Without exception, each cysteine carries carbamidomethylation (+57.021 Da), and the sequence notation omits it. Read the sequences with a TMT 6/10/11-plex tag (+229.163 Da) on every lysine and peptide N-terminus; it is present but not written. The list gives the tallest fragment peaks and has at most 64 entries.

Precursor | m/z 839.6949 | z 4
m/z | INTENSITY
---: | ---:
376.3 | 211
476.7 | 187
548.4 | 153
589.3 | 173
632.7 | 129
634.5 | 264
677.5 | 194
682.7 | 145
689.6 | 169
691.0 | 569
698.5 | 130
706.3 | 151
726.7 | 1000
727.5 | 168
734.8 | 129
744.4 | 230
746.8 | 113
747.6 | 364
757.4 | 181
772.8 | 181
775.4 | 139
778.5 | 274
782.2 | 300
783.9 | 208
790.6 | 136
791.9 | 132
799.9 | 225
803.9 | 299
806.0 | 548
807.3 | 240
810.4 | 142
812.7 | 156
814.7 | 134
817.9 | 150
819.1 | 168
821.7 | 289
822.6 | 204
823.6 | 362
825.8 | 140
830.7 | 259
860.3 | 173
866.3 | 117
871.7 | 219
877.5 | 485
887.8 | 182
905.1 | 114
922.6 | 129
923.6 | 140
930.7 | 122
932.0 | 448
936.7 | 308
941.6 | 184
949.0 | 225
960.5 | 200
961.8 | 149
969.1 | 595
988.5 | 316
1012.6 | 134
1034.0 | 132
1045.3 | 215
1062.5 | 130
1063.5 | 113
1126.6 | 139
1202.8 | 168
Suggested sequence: FVIHPESNNLIIIET[Formyl]DHNAYTEATK, probability 85%
Elemental formula: C145[13C]8H237N35[15N]2O47; Matched intensity: 44%; Bonds covered: 15 of 24; Source protein: Splicing factor 3B subunit 3 (SF3B3, Q15393); Species: Homo sapiens; Observed mass: 3354.750 Da; Order not fixed by the main ion series: F1-I3, S7-N9, E14-H17, A23-T24
Peaks accounted for:
* 376.3 = y1
* 548.4 = y3
* 589.3 = b3
* 634.5 = b9 2+
* 677.5 = y4
* 691.0 = b10 2+
* 726.7 = b4
* 747.6 = b11 2+
* 778.5 = y5
* 806.0 = b19 3+
* 819.1 = y12 2+
* 823.6 = b5
* 877.5 = y21 3+
* 932.0 = y14 2+
* 941.6 = y6
* 988.5 = y15 2+
* 1012.6 = y7
* 1045.3 = y16 2+
* 1126.6 = y8
* 1202.8 = y19 2+

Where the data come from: The sample material stems from Homo sapiens. The sample: run type: fraction series; strain: Jurkat; material: cells; health: T-cell acute lymphoblastic leukemia cell line; time: 4 hours; tmt channels: vehicle (DMSO) x3, ALV1 1 µM, ALV2 1 µM; fraction: 13. The sample was digested using trypsin. Fragment spectra were generated by CID and measured on Orbitrap Fusion Lumos. Expect fragment mass errors of up to 0.5 m/z.